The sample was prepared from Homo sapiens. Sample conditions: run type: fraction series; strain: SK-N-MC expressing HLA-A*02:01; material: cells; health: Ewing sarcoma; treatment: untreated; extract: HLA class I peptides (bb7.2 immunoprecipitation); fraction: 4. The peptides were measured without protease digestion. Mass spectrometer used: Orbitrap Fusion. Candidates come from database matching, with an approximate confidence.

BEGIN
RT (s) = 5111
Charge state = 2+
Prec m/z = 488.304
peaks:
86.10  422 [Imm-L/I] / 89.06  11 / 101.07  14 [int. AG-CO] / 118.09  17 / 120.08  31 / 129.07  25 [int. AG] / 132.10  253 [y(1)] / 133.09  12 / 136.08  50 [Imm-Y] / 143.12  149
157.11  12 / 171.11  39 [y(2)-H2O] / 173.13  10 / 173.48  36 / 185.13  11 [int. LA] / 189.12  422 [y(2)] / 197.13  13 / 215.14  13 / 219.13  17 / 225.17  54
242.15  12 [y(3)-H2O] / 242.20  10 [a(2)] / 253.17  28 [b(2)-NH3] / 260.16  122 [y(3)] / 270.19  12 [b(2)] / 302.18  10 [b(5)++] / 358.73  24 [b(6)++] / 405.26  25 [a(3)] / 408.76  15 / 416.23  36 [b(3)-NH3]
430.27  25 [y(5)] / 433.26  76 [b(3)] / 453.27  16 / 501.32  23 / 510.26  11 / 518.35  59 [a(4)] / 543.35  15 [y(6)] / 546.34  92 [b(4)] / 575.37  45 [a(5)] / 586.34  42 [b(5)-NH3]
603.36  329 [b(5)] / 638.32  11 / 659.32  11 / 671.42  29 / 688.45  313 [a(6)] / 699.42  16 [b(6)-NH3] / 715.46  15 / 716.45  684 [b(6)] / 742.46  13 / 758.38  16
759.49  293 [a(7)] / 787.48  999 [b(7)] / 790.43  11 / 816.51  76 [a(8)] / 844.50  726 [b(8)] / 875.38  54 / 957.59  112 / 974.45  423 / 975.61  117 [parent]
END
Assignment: RLYIGLAGL
Confidence in the match: confident
Modifications: none
Theoretical neutral mass: 974.5913 Da
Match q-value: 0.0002
Neutral mass: 974.593 Da
Order not fixed by the main ion series: R1-L2